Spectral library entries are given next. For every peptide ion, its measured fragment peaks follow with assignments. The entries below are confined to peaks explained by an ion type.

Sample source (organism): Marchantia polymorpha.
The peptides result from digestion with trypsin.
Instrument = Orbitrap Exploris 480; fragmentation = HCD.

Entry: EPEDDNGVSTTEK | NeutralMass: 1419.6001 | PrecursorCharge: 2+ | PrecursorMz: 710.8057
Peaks
129.102; 17% = y1-H2O
130.086; 17% = y1-NH3
147.113; 26% = y1
189.087; 4% = int. ST
199.107; 16% = a2
209.092; 80% = b2-H2O
227.065; 11% = int. ED-H2O
227.103; 9% = b2
231.060; 4% = int. DD
245.077; 10% = int. ED
258.145; 16% = y2-H2O
276.155; 16% = y2
287.098; 4% = int. DNG
338.133; 22% = b3-H2O
342.093; 8% = int. EDD-H2O
342.129; 4% = int. PED
345.177; 4% = int. GVST
360.103; 7% = int. EDD
377.202; 35% = y3
453.161; 17% = b4-H2O
478.251; 22% = y4
547.272; 10% = y5-H2O
565.281; 100% = y5
568.190; 12% = b5-H2O
646.285; 18% = y12++
664.350; 16% = y6
721.372; 59% = y7
739.251; 36% = b7-H2O
818.391; 9% = y8-NH3
835.416; 44% = y8
933.418; 7% = y9-NH3
950.443; 29% = y9
1047.458; 6% = y10-H2O
1048.443; 9% = y10-NH3
1065.466; 29% = y10
1176.504; 9% = y11-H2O
1177.486; 13% = y11-NH3
1194.511; 23% = y11
Certainty: 99%